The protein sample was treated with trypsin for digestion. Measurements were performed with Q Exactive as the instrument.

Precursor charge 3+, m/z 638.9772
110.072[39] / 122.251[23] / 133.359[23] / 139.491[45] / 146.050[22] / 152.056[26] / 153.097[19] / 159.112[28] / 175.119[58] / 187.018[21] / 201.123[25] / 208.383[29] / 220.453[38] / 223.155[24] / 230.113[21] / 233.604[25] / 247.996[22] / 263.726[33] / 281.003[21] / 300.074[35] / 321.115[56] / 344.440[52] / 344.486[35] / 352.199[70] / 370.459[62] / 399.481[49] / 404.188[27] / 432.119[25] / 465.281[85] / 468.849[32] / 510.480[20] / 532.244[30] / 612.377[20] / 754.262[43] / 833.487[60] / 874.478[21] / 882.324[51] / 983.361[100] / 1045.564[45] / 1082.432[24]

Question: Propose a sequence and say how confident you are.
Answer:
* ITHIPTGIVTQC[Cysteinyl]QNDR 90%

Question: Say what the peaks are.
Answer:
ion	m/z
Imm-H	110.072
y1	175.119
b3	352.199
y3	404.188
b4	465.281
y4	532.244
y5	754.262
b8	833.487
y6	882.324
y7	983.361
y8	1082.432

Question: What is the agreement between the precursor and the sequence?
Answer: The deviation from the calculated m/z of 638.9769 is +0.5 ppm.

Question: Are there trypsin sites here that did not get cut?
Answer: No, none.

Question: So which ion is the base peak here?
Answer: m/z 983.361 corresponds to y7, i.e. the last 7 residues (TQCQNDR), charge 1+.

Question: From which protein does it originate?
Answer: Peptide chain release factor 2 (prfB, P66024, Escherichia coli), residues 263 to 278.